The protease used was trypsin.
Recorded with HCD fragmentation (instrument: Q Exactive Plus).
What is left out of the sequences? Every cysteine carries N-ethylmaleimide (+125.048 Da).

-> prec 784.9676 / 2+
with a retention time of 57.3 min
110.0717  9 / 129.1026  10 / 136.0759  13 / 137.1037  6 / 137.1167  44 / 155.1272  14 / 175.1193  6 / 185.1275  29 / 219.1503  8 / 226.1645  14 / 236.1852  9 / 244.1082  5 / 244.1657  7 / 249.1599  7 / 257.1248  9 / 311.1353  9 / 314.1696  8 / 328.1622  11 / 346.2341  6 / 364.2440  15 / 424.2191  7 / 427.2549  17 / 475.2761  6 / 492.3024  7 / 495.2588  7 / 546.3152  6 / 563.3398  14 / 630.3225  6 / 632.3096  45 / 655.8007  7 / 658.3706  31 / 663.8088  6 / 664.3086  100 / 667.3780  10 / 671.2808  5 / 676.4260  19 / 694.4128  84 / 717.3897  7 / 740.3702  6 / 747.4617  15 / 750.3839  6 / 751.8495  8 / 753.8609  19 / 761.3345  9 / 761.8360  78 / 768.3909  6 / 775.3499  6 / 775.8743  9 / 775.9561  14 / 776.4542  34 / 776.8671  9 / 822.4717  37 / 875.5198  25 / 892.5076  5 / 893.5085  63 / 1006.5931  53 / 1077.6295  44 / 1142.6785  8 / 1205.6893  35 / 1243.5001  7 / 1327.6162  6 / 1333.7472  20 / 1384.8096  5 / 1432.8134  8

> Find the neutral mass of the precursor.
1567.921 Da, calculated as (m/z − 1.00728) × 2.

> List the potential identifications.
K[+8.0142]VQQALAQPAVLER[+10.0083] - 0.99

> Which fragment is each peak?
y1 = 185.1275, b2 = 236.1852, int. QQ = 257.1248, y2 = 314.1696, int. QQA = 328.1622, b3-H2O = 346.2341, b3 = 364.2440, y3 = 427.2549, b4-NH3 = 475.2761, b4 = 492.3024, b5-NH3 = 546.3152, b5 = 563.3398, y12-H2O++ = 658.3706, y12++ = 667.3780, b6 = 676.4260, y6 = 694.4128, b7 = 747.4617, p-H2O++ = 775.9561, p-NH3++ = 776.4542, y7 = 822.4717, b8 = 875.5198, y8 = 893.5085, y9 = 1006.5931, y10 = 1077.6295, b11 = 1142.6785, y11 = 1205.6893, y12 = 1333.7472, b13 = 1384.8096, y13 = 1432.8134